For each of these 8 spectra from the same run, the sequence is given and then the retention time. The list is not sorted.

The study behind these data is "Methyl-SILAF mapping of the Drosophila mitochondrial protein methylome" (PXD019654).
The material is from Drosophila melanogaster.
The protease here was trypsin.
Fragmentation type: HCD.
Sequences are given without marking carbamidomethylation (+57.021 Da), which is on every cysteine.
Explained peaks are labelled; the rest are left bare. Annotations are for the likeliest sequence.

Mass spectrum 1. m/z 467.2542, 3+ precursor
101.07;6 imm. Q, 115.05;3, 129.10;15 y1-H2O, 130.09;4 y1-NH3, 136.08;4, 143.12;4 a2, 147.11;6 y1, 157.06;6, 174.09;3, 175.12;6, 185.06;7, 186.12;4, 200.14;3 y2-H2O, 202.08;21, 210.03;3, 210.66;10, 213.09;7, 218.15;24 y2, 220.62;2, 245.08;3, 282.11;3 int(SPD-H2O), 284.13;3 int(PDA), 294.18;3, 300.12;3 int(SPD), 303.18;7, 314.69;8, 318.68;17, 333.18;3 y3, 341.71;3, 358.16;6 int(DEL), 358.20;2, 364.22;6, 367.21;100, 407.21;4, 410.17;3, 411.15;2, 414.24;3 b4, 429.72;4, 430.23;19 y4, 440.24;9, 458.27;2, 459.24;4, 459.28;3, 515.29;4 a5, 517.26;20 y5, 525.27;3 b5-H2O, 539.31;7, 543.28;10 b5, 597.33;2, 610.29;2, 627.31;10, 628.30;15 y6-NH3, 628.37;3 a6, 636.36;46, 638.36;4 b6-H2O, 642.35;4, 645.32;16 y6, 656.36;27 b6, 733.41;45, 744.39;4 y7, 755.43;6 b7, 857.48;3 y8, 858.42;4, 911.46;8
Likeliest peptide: IGKDELVQSPDAK (confidence 0.99)
Retention time: 60.8 min

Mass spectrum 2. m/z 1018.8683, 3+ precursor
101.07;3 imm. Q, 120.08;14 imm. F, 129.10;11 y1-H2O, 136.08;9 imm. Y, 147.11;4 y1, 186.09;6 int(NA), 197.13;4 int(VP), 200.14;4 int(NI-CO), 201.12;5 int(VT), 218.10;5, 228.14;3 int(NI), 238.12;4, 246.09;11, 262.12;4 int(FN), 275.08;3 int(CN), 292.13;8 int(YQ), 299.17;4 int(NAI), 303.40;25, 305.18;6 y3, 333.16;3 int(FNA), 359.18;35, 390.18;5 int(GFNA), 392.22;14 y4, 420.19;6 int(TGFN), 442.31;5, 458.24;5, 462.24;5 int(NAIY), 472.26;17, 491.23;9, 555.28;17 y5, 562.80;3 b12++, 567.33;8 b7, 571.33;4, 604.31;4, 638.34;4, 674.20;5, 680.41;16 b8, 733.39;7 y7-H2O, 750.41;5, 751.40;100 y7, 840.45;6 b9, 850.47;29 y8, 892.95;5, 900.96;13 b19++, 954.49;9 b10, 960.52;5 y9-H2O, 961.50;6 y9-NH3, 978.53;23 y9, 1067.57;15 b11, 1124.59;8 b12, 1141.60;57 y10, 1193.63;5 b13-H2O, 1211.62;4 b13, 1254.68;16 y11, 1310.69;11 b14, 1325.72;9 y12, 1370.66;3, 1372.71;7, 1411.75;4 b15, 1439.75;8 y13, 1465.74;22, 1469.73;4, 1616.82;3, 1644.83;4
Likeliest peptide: KGGPGGIICNIGSVTGFNAIYQVPVYSGTK (confidence 0.99)
Retention time: 136.0 min

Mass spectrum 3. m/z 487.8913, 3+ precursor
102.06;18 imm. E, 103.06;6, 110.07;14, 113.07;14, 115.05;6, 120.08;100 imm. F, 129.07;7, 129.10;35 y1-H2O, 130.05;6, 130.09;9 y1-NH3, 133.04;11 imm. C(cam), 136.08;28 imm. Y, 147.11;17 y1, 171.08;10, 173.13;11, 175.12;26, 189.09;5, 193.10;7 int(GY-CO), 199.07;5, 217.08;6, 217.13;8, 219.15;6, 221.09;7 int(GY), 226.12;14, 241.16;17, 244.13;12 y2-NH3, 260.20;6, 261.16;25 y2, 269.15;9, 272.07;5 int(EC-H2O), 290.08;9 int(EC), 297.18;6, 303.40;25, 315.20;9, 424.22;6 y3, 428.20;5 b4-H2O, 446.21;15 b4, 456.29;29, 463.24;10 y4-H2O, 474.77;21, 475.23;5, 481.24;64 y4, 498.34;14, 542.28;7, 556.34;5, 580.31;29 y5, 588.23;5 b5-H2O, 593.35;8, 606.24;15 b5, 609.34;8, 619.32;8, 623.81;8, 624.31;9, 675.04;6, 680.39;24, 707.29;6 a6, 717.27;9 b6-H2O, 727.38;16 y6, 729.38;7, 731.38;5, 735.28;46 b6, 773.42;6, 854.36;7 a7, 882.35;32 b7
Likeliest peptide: KGMECEFVGYNK (confidence 0.99)
Retention time: 75.5 min

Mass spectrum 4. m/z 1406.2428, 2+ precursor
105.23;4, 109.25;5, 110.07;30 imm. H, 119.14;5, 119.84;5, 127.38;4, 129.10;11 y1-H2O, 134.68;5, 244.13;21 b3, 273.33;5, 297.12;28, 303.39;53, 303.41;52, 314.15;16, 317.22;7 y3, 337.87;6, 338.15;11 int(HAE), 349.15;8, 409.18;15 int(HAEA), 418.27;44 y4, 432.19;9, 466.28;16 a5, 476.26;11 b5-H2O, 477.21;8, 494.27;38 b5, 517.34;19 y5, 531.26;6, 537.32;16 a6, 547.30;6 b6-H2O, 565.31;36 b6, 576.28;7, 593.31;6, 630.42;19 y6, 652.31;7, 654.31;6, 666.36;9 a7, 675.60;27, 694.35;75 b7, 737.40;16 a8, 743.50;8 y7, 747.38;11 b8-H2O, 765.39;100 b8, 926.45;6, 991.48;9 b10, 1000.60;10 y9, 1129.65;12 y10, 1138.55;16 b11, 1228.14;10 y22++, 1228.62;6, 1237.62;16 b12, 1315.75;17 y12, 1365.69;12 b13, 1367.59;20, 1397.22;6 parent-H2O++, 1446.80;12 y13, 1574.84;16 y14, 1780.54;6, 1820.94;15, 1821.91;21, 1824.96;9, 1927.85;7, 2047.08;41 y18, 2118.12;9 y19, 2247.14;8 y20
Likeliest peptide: TAAIHAEAPEFVQMSVEQEILVTGIK (confidence 0.99)
Retention time: 137.4 min

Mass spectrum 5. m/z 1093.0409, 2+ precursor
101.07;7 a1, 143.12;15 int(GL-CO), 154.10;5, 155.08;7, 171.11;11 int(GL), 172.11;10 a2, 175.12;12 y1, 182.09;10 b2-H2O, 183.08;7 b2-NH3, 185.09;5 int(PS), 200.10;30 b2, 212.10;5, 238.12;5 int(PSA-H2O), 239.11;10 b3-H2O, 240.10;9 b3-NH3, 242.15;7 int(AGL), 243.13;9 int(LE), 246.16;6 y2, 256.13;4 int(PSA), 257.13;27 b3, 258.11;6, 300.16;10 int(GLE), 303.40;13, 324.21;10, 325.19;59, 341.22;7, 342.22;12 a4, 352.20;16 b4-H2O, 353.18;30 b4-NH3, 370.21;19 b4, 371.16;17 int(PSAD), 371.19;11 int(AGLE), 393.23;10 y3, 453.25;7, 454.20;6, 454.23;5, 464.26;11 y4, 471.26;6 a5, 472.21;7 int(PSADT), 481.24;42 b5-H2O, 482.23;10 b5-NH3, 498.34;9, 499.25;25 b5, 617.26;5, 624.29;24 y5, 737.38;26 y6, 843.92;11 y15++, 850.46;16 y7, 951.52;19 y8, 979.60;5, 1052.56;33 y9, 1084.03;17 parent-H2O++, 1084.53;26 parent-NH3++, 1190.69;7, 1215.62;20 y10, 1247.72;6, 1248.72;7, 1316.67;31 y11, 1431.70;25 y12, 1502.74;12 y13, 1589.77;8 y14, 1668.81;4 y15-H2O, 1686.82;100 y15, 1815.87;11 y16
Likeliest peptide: QAGLEPSADTYTTLLCAFAR (confidence 0.99)
Retention time: 138.3 min

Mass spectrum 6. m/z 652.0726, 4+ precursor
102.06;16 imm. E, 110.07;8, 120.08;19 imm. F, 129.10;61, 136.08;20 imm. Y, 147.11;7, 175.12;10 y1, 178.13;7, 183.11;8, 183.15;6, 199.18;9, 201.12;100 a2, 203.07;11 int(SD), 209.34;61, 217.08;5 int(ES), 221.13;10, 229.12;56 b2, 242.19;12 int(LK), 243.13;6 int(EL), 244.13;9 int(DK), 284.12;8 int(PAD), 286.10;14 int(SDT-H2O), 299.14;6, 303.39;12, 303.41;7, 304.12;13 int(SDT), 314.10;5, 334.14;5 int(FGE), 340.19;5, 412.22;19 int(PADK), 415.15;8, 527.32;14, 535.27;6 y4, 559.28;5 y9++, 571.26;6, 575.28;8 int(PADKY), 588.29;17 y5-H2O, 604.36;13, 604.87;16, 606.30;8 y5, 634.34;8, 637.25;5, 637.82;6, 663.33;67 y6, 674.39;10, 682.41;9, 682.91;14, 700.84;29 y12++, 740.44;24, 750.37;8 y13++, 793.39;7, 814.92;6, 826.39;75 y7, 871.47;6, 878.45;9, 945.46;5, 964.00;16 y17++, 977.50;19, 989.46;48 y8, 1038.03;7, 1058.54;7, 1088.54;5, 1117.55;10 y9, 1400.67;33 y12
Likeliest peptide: VESDTFGELKVPADKYYGAQTMR (confidence 0.99)
Retention time: 101.7 min

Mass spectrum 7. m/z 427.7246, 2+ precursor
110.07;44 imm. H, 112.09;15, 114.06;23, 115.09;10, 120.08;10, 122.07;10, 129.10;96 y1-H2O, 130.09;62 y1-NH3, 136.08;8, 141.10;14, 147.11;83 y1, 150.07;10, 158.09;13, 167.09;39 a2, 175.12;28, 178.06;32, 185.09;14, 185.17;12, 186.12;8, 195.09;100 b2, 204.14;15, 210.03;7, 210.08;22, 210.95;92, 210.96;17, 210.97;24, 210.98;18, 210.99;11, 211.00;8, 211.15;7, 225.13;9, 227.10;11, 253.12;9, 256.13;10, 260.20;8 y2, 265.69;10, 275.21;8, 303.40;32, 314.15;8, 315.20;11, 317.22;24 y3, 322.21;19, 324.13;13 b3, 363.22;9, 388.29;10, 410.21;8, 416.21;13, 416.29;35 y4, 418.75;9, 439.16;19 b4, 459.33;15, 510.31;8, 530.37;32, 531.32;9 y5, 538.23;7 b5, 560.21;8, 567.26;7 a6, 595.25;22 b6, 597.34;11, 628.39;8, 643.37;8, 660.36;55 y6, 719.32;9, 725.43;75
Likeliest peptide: GHEDVGLK (confidence 0.99)
Retention time: 43.3 min

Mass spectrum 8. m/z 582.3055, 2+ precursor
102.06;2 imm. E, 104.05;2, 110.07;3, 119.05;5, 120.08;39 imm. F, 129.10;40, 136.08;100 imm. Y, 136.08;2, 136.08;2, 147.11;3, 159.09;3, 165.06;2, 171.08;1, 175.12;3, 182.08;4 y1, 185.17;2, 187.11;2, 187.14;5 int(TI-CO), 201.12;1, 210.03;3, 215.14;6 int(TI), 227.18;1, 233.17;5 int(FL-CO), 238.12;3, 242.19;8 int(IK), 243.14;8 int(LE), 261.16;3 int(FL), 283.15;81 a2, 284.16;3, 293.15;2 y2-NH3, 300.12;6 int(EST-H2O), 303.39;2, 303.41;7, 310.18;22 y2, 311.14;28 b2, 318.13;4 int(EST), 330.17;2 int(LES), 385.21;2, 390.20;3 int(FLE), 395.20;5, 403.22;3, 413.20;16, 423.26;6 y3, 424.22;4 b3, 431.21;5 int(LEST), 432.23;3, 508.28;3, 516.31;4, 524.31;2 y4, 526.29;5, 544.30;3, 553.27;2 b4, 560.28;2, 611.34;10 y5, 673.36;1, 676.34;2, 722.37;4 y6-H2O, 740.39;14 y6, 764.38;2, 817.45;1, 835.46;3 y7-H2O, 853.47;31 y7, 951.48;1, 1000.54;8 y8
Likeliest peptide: YFLESTIKY (confidence 0.99)
Retention time: 110.0 min